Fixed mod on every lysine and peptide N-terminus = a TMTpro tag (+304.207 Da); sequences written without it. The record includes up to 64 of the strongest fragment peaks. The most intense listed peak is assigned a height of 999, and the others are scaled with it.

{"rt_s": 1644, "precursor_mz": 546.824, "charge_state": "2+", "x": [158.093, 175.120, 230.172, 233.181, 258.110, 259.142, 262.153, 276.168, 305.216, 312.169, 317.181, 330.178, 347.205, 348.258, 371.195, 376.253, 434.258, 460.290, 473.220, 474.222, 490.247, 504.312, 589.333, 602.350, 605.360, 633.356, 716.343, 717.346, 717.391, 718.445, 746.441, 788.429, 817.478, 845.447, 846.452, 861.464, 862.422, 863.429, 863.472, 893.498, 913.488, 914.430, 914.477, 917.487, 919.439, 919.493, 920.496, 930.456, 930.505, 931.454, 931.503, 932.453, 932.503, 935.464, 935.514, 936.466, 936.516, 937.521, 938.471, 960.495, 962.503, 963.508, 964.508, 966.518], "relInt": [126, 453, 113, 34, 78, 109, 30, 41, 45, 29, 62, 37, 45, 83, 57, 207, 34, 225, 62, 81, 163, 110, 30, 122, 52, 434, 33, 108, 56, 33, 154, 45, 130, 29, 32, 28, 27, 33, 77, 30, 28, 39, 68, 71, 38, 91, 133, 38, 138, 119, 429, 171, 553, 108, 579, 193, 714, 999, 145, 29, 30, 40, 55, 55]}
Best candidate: AQELATR
Confidence: confident, 99%
Calculated monoisotopic mass: 1091.6260 Da
Matched intensity: 28%
Bonds covered: 6 of 6
Source protein: Serine dehydratase-like (Sdsl, Q8R238)
Residues: 127-133
Order taken from the database: none
Fragment ions:
175.120 → y1 +R
276.168 → y2 +T
347.205 → y3 +A
460.290 → y4 +L
589.333 → y5 +E
717.391 → y6 +Q
376.253 → b1 +A
504.312 → b2 +Q
633.356 → b3 +E
746.441 → b4 +L
817.478 → b5 +A
158.093 → y1-NH3
259.142 → y2-NH3
330.178 → y3-NH3
348.258 → a1
605.360 → a3
718.445 → a4
371.195 → int QEL
305.216 → cleaved tag

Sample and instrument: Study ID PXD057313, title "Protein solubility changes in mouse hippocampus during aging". Species of origin: Mus musculus. Hippocampal tissue fractions run on short gels, in-gel trypsin digestion, TMT18-plex labelling, pooled, basic pH RP fractionation, nano C18 90 min gradient LC-MS/MS on Orbitrap Exploris 480, data-dependent HCD. Conditions of this sample: run type: fraction series; material: hippocampus; fraction: 27. Protease: trypsin. Recorded with HCD fragmentation (instrument: Orbitrap Exploris 480).